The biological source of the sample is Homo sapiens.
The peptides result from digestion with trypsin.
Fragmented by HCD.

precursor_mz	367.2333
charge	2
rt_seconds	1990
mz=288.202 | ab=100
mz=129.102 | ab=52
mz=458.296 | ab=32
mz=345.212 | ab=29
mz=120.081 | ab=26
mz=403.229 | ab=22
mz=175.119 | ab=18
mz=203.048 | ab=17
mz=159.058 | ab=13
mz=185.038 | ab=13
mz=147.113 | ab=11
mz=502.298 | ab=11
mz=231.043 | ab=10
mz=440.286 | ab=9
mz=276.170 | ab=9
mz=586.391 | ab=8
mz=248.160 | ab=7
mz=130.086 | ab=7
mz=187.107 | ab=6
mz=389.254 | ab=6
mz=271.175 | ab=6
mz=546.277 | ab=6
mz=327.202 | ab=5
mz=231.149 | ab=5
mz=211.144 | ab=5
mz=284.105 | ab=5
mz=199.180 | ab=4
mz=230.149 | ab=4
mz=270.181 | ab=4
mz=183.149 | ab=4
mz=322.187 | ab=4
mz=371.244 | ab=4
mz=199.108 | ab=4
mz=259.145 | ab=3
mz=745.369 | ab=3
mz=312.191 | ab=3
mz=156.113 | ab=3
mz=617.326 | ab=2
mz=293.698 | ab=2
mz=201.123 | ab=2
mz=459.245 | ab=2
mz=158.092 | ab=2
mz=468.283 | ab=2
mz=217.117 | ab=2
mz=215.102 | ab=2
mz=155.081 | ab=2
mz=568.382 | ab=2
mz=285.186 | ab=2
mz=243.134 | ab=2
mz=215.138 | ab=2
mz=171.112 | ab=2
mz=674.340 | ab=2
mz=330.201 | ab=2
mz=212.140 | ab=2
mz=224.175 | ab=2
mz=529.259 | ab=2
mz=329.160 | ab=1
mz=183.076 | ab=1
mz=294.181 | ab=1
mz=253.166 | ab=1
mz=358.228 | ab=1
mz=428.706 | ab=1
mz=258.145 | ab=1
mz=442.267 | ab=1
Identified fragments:
147.113: y1 +K
248.160: y2 +T
345.212: y3 +P
458.296: y4 +L
586.391: y5 +K
293.698: y5++
276.170: b2 +FK
389.254: b3 +L
294.181: b5++ +PT
129.102: y1-H2O
130.086: y1-NH3
230.149: y2-H2O
327.202: y3-H2O
440.286: y4-H2O
568.382: y5-H2O
285.186: y5-NH3++
259.145: b2-NH3
371.244: b3-H2O
358.228: precursor-H2O++
312.191: int(LPT)
120.081: imm. F
Proposed peptides:
1. FKLPTK, 95%
Mods: none | Molecular formula: C36H60N8O8 | Calculated mass: 732.4534 Da | Matched intensity: 43% | Order taken from the database: none